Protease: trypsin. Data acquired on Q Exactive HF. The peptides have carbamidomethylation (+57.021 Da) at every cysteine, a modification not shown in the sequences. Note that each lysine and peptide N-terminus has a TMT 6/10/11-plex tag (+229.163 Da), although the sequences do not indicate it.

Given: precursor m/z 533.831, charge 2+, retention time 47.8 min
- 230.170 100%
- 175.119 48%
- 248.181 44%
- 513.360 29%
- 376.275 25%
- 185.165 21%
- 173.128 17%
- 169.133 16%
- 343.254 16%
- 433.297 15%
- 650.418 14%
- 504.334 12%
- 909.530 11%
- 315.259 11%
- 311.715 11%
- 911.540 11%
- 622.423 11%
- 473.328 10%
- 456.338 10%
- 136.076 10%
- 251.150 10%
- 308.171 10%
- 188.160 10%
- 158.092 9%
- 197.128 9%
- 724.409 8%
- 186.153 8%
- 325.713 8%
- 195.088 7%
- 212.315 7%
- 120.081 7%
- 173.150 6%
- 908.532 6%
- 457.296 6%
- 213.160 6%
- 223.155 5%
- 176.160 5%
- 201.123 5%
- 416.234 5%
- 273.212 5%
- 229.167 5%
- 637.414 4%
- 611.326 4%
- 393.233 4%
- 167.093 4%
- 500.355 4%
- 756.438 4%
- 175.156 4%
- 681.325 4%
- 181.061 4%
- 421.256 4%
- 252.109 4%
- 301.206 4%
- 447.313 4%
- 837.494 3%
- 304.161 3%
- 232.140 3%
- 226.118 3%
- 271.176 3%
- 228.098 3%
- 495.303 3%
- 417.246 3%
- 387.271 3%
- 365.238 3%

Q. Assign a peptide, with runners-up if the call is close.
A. LLGHLER (high)

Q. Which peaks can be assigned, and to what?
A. 158.092 y1-NH3; 175.119 y1; 230.170 cleaved tag; 304.161 y2; 308.171 int(LGH); 315.259 a1; 325.713 b4++; 343.254 b1; 417.246 y3; 421.256 int(LGHL); 456.338 b2; 513.360 b3; 611.326 y5; 622.423 a4; 650.418 b4; 724.409 y6

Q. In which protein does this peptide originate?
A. Pleckstrin homology domain-containing family H member 3 (Plekhh3, Q8VCE9), residues 353 to 359; the same sequence is also encoded elsewhere (other genes: 2).

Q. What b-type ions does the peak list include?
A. b1, b2, b3 and b4.

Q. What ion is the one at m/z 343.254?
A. m/z 343.254 is assigned as b1, that is, the first residue (L), charge 1+.